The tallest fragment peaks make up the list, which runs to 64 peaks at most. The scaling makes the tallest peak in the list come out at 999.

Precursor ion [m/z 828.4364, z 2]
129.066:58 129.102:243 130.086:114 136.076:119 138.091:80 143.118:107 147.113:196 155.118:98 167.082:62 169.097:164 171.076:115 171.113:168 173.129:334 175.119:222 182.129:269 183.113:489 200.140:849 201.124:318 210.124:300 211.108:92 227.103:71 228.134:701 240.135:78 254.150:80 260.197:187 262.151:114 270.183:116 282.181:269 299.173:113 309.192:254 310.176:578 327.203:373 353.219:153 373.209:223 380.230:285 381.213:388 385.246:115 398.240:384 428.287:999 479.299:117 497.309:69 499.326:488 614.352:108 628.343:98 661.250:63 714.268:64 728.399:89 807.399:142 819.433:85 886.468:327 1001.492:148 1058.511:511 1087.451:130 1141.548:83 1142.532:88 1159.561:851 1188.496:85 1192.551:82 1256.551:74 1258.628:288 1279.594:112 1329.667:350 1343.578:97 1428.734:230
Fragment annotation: 147.113 (y1) | 260.197 (y2) | 428.287 (y4) | 499.326 (y5) | 614.352 (y6) | 728.399 (y7) | 886.468 (y9) | 1001.492 (y10) | 1058.511 (y11) | 1159.561 (y12) | 1258.628 (y13) | 1329.667 (y14) | 1428.734 (y15) | 228.134 (b2) | 327.203 (b3) | 398.240 (b4) | 497.309 (b5) | 129.102 (y1-H2O) | 130.086 (y1-NH3) | 1141.548 (y12-H2O) | 1142.532 (y12-NH3) | 210.124 (b2-H2O) | 211.108 (b2-NH3) | 309.192 (b3-H2O) | 310.176 (b3-NH3) | 380.230 (b4-H2O) | 381.213 (b4-NH3) | 479.299 (b5-H2O) | 200.140 (a2) | 819.433 (precursor-H2O++) | 143.118 (internal VA-CO) | 169.097 (internal AP) | 171.113 (internal VA) | 173.129 (internal VT-CO) | 183.113 (internal VT-H2O) | 201.124 (internal VT) | 240.135 (internal APA) | 270.183 (internal VVA) | 282.181 (internal PAL) | 353.219 (internal APAL)
Candidate sequences:
- QVVAVTGDGTNDAPALK | 0.99
Mods: none | Explained intensity: 82% | Backbone bonds with an ion: 13 of 16 | Measured neutral mass: 1654.858 Da

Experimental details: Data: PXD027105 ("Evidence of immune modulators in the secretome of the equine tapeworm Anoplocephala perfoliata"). Recorded for this sample: organism: Anoplocephala perfoliata; material: excretory-secretory products (culture supernatant of adult worms); medium: supplemented DMEM; time: 5 h in vitro maintenance. enzyme=trypsin. Instrument used: Q Exactive HF.